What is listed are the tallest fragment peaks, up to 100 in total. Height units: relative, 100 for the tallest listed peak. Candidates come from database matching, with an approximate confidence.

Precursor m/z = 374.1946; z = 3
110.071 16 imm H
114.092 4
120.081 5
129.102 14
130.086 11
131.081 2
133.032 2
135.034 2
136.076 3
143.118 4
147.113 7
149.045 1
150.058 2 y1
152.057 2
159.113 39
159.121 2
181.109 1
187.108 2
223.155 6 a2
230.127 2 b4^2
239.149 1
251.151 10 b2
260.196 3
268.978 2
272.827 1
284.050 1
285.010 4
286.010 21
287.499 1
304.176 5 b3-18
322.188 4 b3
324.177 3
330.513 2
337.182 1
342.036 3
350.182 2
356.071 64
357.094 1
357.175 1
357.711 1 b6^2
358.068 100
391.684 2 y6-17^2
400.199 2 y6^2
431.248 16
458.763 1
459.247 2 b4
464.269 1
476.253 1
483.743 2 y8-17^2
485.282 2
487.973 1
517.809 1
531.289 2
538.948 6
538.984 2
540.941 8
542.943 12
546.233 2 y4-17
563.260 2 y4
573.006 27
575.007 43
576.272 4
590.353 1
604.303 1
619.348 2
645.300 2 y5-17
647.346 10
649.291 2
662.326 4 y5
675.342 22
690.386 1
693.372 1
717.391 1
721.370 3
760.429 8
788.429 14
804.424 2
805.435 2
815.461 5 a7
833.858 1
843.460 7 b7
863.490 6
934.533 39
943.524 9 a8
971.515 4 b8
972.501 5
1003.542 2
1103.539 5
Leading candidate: HLAHVREQM, probability 0.90
Calculated mass: 1119.5607 Da
Error: +1.1 ppm
Explained intensity: 14%
Cleavages seen: 7 of 8
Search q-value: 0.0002
Protein match: KN motif and ankyrin repeat domain-containing protein 2 (KANK2, Q63ZY3)
Organism: Homo sapiens
Residues whose order the peaks leave open: H1-L2

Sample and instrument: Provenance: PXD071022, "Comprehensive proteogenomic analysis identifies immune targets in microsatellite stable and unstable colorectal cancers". The specimen is from Homo sapiens. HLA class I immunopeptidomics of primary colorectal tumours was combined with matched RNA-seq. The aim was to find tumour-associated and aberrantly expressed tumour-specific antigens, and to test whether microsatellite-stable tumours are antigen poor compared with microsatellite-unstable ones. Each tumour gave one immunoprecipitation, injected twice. The workflow contained no protease digestion step. Spectra from Orbitrap Ascend.